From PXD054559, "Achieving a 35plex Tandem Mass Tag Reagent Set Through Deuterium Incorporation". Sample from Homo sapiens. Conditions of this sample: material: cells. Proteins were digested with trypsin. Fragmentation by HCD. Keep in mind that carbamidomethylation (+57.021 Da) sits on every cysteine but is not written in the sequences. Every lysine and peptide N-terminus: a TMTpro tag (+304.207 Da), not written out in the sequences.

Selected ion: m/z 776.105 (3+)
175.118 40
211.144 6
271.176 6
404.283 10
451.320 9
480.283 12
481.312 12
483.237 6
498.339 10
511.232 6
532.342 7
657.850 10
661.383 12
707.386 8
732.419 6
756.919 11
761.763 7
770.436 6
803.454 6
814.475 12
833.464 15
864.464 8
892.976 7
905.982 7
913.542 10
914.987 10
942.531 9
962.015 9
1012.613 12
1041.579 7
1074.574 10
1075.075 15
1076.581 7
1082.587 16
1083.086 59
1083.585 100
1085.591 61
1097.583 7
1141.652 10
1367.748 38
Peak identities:
y1 +R 175.118
y4 +PLL 498.339
y7 +SQT 814.475
y8 +V 913.542
y9 +V 1012.613
y10 +E 1141.652
y12 +PE 1367.748
y15++ +AAR 833.464
y17++ +QE 962.015
b1 +V 404.283
b2 +Q 532.342
b3 +E 661.383
b4 +A 732.419
b5 +A 803.454
b6++ +R 480.283
b9++ +PEE 657.850
b10++ +V 707.386
b11++ +V 756.919
b13++ +SQ 864.464
b14++ +T 914.987
y2-NH3 271.176
y4-NH3 481.312
b6-NH3 942.531
b14-H2O++ 905.982
parent-NH3+++ 770.436
int PL 211.144
Candidate sequences:
- VQEAARPEEVVSQTPLLR - very strong, 99%
PTMs: only the fixed ones | Molecular formula: C95[13C]7H173N27[15N]2O32 | Monoisotopic mass: 2325.2977 Da | Backbone bonds with an ion: 13 of 17 | Precursor neutral mass: 2325.293 Da